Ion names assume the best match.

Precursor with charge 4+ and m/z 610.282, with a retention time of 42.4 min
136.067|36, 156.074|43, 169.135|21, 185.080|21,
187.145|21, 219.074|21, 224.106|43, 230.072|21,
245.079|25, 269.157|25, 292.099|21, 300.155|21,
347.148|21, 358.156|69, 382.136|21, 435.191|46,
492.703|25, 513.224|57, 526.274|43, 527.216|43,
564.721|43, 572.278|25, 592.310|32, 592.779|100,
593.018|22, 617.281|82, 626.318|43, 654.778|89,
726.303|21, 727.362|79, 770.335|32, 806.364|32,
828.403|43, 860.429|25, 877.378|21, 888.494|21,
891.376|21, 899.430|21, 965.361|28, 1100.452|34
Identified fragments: {"156.074": "y1", "269.157": "y2", "435.191": "b8^2", "492.703": "b9^2", "513.224": "y4", "527.216": "b10-H2O^2", "564.721": "b11^2", "617.281": "b6", "626.318": "y5", "654.778": "b13-H2O^2", "727.362": "y6", "770.335": "b15^2", "828.403": "y7", "899.430": "y8"}
Assignment: RGSGVC(+57.02)HDDSGPTVNATTIDELH, 99%
Modifications: carbamidomethylation on C6
Chemical formula: C98H156N32O39S
Calculated mass: 2437.0928 Da
Intensity explained: 46%
Bonds covered: 11 of 22
Peptide ends: one end was not made by the enzyme

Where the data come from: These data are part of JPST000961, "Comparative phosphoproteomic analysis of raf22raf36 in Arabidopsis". Species: Arabidopsis thaliana. Digested with trypsin. Data were collected on TripleTOF 5600.